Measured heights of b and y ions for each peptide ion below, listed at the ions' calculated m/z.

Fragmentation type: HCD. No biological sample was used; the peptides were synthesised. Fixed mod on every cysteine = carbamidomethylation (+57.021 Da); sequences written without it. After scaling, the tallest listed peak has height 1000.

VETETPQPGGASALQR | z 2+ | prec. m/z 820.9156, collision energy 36
175.119[57] (y1+)
229.118[179] (b2+)
303.178[22] (y2+)
330.166[87] (b3+)
416.262[21] (y3+)
428.735[53] (y9++)
459.209[33] (b4+)
487.299[26] (y4+)
541.291[20] (y11++)
560.256[18] (b5+)
574.331[51] (y5+)
591.815[13] (y12++)
645.368[19] (y6+)
702.389[35] (y7+)
759.411[67] (y8+)
856.464[1000] (y9+)
984.522[72] (y10+)
1081.575[921] (y11+)
1182.623[95] (y12+)
1311.665[30] (y13+)
1412.713[27] (y14+)

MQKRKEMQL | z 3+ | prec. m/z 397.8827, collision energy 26
132.102[390] (y1+)
260.106[115] (b2+)
401.224[149] (b6++)
466.744[393] (b7++)
530.773[1000] (b8++)
801.440[121] (b6+)

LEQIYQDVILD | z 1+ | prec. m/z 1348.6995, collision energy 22
371.193[56] (b3+)
484.277[76] (b4+)
647.340[87] (b5+)
702.367[86] (y6+)
775.398[139] (b6+)
865.430[87] (y7+)
890.425[184] (b7+)
978.514[15] (y8+)
989.494[869] (b8+)
1102.578[1000] (b9+)
1106.573[17] (y9+)
1215.662[410] (b10+)

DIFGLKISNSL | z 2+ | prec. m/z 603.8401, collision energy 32
132.102[740] (y1+)
219.134[756] (y2+)
229.118[1000] (b2+)
433.208[287] (b4+)
546.292[211] (b5+)
661.388[424] (y6+)
774.472[276] (y7+)
831.493[960] (y8+)
978.562[771] (y9+)

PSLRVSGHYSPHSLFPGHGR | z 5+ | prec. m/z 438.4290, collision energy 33
175.119[212] (y1+)
185.103[160] (y3++)
232.140[260] (y2+)
262.140[455] (y5++)
336.510[33] (y9+++)
362.189[59] (b10+++)
369.199[328] (y3+)
394.540[53] (b11+++)
417.733[174] (b8++)
426.221[360] (y4+)
440.227[152] (b12+++)
469.237[198] (b13+++)
499.264[101] (b9++)
504.262[88] (y9++)
506.932[46] (b14+++)
523.274[1000] (y5+)
542.780[244] (b10++)
591.307[84] (b11++)
659.836[83] (b12++)
670.342[190] (y6+)
697.399[68] (b7+)
703.352[65] (b13++)
783.426[82] (y7+)
834.458[47] (b8+)
870.458[138] (y8+)

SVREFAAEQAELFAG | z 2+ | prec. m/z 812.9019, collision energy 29
147.076[95] (y2+)
187.108[19] (b2+)
294.145[223] (y3+)
343.209[57] (b3+)
381.201[26] (b7++)
407.229[31] (y4+)
445.722[153] (b8++)
472.251[57] (b4+)
509.751[586] (b9++)
536.271[163] (y5+)
545.270[781] (b10++)
609.791[716] (b11++)
619.320[130] (b5+)
666.333[213] (b12++)
690.357[233] (b6+)
739.867[42] (b13++)
761.394[323] (b7+)
775.386[11] (b14++)
890.437[422] (b8+)
1018.495[354] (b9+)
1089.532[208] (b10+)
1218.575[1000] (b11+)
1331.659[642] (b12+)
1478.727[47] (b13+)